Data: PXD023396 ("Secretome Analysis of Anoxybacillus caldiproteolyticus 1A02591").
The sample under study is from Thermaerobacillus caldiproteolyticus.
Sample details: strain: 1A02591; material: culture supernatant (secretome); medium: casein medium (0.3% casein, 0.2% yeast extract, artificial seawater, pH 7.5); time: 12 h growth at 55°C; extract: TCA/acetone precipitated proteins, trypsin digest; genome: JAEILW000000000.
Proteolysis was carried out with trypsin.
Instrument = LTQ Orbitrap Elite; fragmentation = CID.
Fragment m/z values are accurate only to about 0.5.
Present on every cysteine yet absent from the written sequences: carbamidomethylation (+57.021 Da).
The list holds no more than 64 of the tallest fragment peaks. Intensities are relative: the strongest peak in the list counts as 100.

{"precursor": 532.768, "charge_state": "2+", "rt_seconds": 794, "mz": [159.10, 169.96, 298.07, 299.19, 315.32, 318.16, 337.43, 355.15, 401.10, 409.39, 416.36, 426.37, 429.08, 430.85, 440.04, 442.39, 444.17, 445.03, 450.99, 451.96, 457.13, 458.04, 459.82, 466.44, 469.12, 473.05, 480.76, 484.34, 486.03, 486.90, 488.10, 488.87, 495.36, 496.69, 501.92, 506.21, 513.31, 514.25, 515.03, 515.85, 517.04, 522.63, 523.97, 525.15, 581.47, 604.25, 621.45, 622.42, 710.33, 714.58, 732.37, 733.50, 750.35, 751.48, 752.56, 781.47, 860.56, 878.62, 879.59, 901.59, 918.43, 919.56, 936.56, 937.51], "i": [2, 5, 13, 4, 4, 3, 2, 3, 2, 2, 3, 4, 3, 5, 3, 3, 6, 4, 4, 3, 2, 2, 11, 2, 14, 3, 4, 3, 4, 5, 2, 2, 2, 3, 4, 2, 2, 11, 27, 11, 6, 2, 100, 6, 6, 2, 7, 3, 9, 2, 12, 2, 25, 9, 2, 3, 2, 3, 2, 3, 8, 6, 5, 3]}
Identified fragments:
523.97,p-H2O++
750.35,y6
298.07,b2-NH3
732.37,y6-H2O
459.82,b7++
710.33,b5
751.48,y6 13C
918.43,b7
444.17,b3
919.56,b7 13C
315.32,b2
355.15,y3
484.34,y4
781.47,b6
604.25,y5-NH3
733.50,y6-H2O 13C
Assignment: WKEHEAHK
P(correct): 99%
Alternative assignments: none
Chemical formula: C48H69N15O13
Calculated monoisotopic mass: 1063.5199 Da
Explained intensity: 51%
Backbone bonds with an ion: 6 of 7
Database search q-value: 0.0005
Organism: Thermaerobacillus caldiproteolyticus
Observed mass: 1063.521 Da